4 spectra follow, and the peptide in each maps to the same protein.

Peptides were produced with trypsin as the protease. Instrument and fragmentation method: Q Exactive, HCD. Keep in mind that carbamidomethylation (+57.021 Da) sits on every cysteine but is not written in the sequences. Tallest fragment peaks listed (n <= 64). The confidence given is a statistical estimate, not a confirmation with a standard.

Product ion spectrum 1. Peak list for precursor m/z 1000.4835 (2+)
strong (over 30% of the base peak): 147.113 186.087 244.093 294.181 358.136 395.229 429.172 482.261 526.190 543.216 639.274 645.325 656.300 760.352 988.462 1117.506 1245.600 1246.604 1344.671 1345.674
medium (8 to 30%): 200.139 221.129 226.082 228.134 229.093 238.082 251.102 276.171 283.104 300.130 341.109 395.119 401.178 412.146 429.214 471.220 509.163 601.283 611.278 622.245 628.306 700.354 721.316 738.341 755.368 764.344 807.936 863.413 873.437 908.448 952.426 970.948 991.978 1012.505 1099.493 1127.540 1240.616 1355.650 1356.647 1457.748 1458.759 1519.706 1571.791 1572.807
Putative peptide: ANNENIVKEDIDYSTFK (very strong)
Fragment annotation:
m/z 147.113: y1
m/z 294.181: y2
m/z 395.229: y3
m/z 482.261: y4
m/z 645.325: y5
m/z 760.352: y6
m/z 873.437: y7
m/z 988.462: y8
m/z 1117.506: y9
m/z 1245.600: y10
m/z 1344.671: y11
m/z 1457.748: y12
m/z 1571.791: y13
m/z 186.087: b2
m/z 300.130: b3
m/z 429.172: b4
m/z 543.216: b5
m/z 656.300: b6
m/z 755.368: b7
m/z 1012.505: b9
m/z 1127.540: b10
m/z 1240.616: b11
m/z 1355.650: b12
m/z 276.171: y2-H2O
m/z 1099.493: y9-H2O
m/z 283.104: b3-NH3
m/z 412.146: b4-NH3
m/z 526.190: b5-NH3
m/z 639.274: b6-NH3
m/z 738.341: b7-NH3
m/z 401.178: a4
m/z 628.306: a6
m/z 991.978: precursor-NH3^2+
m/z 200.139: internal-NI-CO
m/z 226.082: internal-NE-H2O
m/z 228.134: internal-NI
m/z 229.093: internal-NN
m/z 244.093: internal-NE
m/z 251.102: internal-YS
m/z 358.136: internal-NNE
m/z 471.220: internal-NENI
m/z 1246.604: y10 iso1
m/z 1345.674: y11 iso1
m/z 1356.647: b12 iso1
m/z 1458.759: y12 iso1
m/z 1572.807: y13 iso1

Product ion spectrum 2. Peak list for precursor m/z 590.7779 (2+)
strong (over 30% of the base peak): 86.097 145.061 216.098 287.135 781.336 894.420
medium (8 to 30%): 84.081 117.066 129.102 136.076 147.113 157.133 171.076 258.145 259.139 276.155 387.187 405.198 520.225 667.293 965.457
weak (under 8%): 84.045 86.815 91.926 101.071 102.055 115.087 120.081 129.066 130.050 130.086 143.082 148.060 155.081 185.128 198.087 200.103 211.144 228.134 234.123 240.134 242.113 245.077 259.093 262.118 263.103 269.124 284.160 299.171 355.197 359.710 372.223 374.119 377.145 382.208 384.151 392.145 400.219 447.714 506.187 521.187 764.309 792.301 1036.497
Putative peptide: SGAALNFDEEK (very strong)
Fragment annotation:
m/z 147.113: y1
m/z 276.155: y2
m/z 405.198: y3
m/z 520.225: y4
m/z 667.293: y5
m/z 781.336: y6
m/z 894.420: y7
m/z 447.714: y7^2+
m/z 965.457: y8
m/z 1036.497: y9
m/z 145.061: b2
m/z 216.098: b3
m/z 287.135: b4
m/z 400.219: b5
m/z 129.102: y1-H2O
m/z 130.086: y1-NH3
m/z 258.145: y2-H2O
m/z 387.187: y3-H2O
m/z 764.309: y6-NH3
m/z 198.087: b3-H2O
m/z 269.124: b4-H2O
m/z 382.208: b5-H2O
m/z 117.066: a2
m/z 259.139: a4
m/z 372.223: a5
m/z 101.071: internal-GA-CO
m/z 115.087: internal-AA-CO
m/z 129.066: internal-GA
m/z 143.082: internal-AA
m/z 157.133: internal-AL-CO
m/z 185.128: internal-AL
m/z 200.103: internal-GAA
m/z 228.134: internal-LN
m/z 234.123: internal-NF-CO
m/z 245.077: internal-DE
m/z 259.093: internal-EE
m/z 262.118: internal-NF
m/z 263.103: internal-FD
m/z 299.171: internal-ALN
m/z 374.119: internal-DEE
m/z 377.145: internal-NFD
m/z 392.145: internal-FDE
m/z 506.187: internal-NFDE
m/z 521.187: internal-FDEE
m/z 84.045: Imm-E-H2O
m/z 84.081: Imm-K-NH3
m/z 86.097: Imm-L/I
m/z 102.055: Imm-E
m/z 120.081: Imm-F

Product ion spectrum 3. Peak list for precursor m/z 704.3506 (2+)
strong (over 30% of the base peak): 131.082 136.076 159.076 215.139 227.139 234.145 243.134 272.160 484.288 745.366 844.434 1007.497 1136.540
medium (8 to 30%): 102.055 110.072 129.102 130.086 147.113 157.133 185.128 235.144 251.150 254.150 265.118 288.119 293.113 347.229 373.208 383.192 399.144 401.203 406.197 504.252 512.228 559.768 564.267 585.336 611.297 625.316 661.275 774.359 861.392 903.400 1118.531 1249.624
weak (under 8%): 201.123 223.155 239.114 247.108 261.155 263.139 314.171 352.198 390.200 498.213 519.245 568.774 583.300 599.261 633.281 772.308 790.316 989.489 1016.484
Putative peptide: SALEYVCTHLSK (very strong)
Fragment annotation:
m/z 147.113: y1
m/z 234.145: y2
m/z 347.229: y3
m/z 484.288: y4
m/z 585.336: y5
m/z 745.366: y6
m/z 844.434: y7
m/z 1007.497: y8
m/z 504.252: y8^2+
m/z 1136.540: y9
m/z 568.774: y9^2+
m/z 1249.624: y10
m/z 625.316: y10^2+
m/z 159.076: b2
m/z 272.160: b3
m/z 401.203: b4
m/z 564.267: b5
m/z 129.102: y1-H2O
m/z 130.086: y1-NH3
m/z 989.489: y8-H2O
m/z 1118.531: y9-H2O
m/z 559.768: y9-H2O^2+
m/z 254.150: b3-H2O
m/z 383.192: b4-H2O
m/z 131.082: a2
m/z 373.208: a4
m/z 157.133: internal-AL-CO
m/z 185.128: internal-AL
m/z 201.123: internal-LS
m/z 215.139: internal-LE-CO
m/z 223.155: internal-HL-CO
m/z 235.144: internal-YV-CO
m/z 239.114: internal-TH
m/z 243.134: internal-LE
m/z 251.150: internal-HL
m/z 263.139: internal-YV
m/z 265.118: internal-EY-CO
m/z 293.113: internal-EY
m/z 314.171: internal-ALE
m/z 352.198: internal-THL
m/z 399.144: internal-CTH
m/z 406.197: internal-LEY
m/z 498.213: internal-VCTH
m/z 512.228: internal-CTHL
m/z 102.055: Imm-E
m/z 110.072: Imm-H
m/z 136.076: Imm-Y

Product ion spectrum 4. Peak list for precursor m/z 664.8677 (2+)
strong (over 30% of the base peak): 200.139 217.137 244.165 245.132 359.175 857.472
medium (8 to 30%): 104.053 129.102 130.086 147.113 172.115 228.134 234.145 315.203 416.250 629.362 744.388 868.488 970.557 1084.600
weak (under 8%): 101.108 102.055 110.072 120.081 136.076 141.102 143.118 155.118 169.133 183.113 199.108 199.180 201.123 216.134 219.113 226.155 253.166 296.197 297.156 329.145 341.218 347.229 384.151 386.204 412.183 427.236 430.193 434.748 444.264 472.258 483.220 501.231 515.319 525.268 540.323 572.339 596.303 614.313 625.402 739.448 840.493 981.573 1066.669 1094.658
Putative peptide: MINIIDGGVTAPK (very strong)
Fragment annotation:
m/z 147.113: y1
m/z 244.165: y2
m/z 315.203: y3
m/z 416.250: y4
m/z 515.319: y5
m/z 572.339: y6
m/z 629.362: y7
m/z 744.388: y8
m/z 857.472: y9
m/z 970.557: y10
m/z 1084.600: y11
m/z 245.132: b2
m/z 359.175: b3
m/z 472.258: b4
m/z 129.102: y1-H2O
m/z 130.086: y1-NH3
m/z 226.155: y2-H2O
m/z 217.137: a2
m/z 444.264: a4
m/z 183.113: internal-VT-H2O
m/z 200.139: internal-IN-CO
m/z 201.123: internal-VT
m/z 228.134: internal-IN
m/z 329.145: internal-DGGV
m/z 341.218: internal-INI
m/z 101.108: Imm-K
m/z 104.053: Imm-M

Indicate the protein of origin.
Arginine biosynthesis bifunctional protein ArgJ (argJ, A3DBJ3, Acetivibrio thermocellus).

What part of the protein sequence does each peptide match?
MINIIDGGVTAPK (1-13), ANNENIVKEDIDYSTFK (239-255), SALEYVCTHLSK (256-267), SGAALNFDEEK (348-358).

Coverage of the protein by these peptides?
They account for 53 of the protein's 401 residues (13%).